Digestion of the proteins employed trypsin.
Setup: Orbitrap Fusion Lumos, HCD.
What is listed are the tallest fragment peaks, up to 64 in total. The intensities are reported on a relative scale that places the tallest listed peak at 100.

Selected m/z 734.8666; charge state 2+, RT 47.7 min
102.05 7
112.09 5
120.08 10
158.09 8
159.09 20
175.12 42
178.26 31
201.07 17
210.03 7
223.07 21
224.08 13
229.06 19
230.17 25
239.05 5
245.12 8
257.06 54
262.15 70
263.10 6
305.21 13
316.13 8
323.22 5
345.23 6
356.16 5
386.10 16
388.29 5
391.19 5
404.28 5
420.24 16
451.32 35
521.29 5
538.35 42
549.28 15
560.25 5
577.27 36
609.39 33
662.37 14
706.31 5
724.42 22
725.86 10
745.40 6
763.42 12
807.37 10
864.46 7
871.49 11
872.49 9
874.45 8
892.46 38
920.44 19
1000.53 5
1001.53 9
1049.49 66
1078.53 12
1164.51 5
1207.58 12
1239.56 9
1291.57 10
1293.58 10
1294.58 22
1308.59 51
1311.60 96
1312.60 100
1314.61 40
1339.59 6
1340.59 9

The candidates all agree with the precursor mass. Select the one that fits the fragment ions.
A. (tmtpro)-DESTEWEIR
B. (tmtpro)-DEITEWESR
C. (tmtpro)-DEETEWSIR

B; (tmtpro)-DEITEWESR.

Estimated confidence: confident, 99%
Labelled peaks: 175.12 (y1) | 262.15 (y2) | 391.19 (y3) | 577.27 (y4) | 706.31 (y5) | 807.37 (y6) | 920.44 (y7) | 1049.49 (y8) | 420.24 (b1) | 549.28 (b2) | 662.37 (b3) | 763.42 (b4) | 892.46 (b5) | 1078.53 (b6) | 1207.58 (b7) | 158.09 (y1-NH3) | 245.12 (y2-NH3) | 560.25 (y4-NH3) | 745.40 (b4-H2O) | 874.45 (b5-H2O) | 521.29 (a2) | 864.46 (a5) | 725.86 (prec-H2O²⁺) | 102.05 (imm. E) | 112.09 (imm. R-NH3) | 159.09 (imm. W) | 305.21 (tag ion)